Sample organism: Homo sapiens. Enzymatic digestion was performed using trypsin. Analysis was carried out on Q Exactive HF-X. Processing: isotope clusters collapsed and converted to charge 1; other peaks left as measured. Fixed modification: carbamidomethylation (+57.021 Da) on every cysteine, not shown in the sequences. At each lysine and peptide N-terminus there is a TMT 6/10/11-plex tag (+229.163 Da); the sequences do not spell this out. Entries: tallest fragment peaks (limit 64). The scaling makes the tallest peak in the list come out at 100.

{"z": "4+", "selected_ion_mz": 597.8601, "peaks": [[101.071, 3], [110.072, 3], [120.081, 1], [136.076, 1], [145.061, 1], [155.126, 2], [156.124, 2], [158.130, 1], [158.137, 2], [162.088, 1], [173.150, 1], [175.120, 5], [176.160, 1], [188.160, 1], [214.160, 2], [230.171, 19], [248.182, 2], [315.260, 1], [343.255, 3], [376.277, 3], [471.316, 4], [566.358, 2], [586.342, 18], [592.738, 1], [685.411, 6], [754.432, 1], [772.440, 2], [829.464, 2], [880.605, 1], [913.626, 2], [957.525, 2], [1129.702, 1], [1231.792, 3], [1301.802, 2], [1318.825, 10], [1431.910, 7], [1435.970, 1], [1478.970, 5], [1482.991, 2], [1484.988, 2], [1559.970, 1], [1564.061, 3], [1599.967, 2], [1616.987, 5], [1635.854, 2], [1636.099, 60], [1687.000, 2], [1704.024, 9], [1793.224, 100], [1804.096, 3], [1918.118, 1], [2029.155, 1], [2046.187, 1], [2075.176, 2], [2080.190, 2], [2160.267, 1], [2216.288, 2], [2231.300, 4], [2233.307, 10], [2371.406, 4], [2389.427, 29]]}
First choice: LQDVSGQLSSSKKPAR
Confidence in the match: 99%
Monoisotopic mass: 2387.4105 Da; Precursor error: +0.3 ppm; Intensity explained: 29%; Bond coverage: 10 of 15; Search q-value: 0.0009; Taxon: Homo sapiens; Order taken from the database: S10-A15
Peaks accounted for:
immonium Q: 101.071
y1: 175.120
cleaved tag: 230.171
a1: 315.260
b1: 343.255
b2: 471.316
b3: 586.342
b4: 685.411
b5-H2O: 754.432
b5: 772.440
b6: 829.464
b7: 957.525
y7: 1231.792
y8-NH3: 1301.802
y8: 1318.825
y9: 1431.910
y10: 1559.970
y11-NH3: 1599.967
y11: 1616.987
y12-NH3: 1687.000
y12: 1704.024
y14: 1918.118